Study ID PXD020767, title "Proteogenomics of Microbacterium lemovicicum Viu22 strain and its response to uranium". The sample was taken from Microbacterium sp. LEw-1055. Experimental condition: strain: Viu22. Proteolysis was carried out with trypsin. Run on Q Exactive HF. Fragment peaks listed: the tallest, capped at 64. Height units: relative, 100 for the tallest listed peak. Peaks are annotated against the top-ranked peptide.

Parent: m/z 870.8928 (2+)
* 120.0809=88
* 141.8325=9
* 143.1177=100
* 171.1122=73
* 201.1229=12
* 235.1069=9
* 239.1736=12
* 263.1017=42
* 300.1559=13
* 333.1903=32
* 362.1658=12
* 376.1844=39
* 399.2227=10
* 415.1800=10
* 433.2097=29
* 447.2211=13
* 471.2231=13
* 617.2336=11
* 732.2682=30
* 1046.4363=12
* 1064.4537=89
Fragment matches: 120.0809 -> imm F, 143.1177 -> a2, 171.1122 -> b2, 235.1069 -> int FD-CO, 263.1017 -> int FD, 333.1903 -> y2, 376.1844 -> int FDL, 415.1800 -> int PTDT, 433.2097 -> b4, 1046.4363 -> y9-H2O, 1064.4537 -> y9
Rank 1: AVFDLMPTDTSDDWK
P(correct): 0.90
Modifications: none
Molecular formula: C77H113N17O27S
Calculated monoisotopic mass: 1739.7713 Da
Precursor error: -0.1 ppm
Explained intensity: 79%
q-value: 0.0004
Measured neutral mass: 1739.771 Da